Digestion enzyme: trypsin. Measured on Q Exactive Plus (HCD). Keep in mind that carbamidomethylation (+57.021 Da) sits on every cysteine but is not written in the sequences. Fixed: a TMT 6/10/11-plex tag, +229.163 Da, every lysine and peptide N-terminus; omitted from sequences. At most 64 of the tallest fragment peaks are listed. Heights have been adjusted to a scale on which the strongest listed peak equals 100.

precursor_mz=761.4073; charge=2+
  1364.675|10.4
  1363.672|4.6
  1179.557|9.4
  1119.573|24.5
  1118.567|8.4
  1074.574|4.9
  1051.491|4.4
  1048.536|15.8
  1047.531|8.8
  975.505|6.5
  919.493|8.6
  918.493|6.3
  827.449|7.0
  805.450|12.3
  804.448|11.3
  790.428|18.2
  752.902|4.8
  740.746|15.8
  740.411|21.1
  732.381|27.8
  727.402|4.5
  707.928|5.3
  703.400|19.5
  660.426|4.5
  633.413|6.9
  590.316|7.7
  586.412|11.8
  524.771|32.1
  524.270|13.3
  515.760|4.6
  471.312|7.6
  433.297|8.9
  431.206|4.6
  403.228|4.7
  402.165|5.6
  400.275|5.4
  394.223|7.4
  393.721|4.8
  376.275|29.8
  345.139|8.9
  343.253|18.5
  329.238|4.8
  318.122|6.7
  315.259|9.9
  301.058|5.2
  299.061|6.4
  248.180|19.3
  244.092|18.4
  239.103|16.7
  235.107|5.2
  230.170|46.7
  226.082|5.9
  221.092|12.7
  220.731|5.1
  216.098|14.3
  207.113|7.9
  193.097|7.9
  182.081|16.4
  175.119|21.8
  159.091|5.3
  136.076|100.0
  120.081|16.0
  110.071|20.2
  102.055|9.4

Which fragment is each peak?
175.119  y(1)+
732.381  y(7)+
1051.491  y(10)+
1179.557  y(12)+
343.253  b(1)+
400.275  b(2)+
471.312  b(3)+
790.428  b(6)+
975.505  b(9)+
1074.574  b(10)+
318.122  y(2)-NH3+
431.206  y(3)-NH3+
315.259  a(1)+
120.081  imm(F)
230.170  tag ion

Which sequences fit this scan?
LGAFGDGGAVLCR, very strong

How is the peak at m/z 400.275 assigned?
That peak, m/z 400.275, is b(2)+: the first 2 residues (LG), charge 1+.

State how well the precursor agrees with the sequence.
m/z (calc) = 761.4059; error = +1.8 ppm.

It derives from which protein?
DegT/DnrJ/EryC1/StrS family aminotransferase (E8L03_14870, A0ABX6NJ23), residues 192 to 204; the same sequence is also encoded elsewhere (other genes: 1).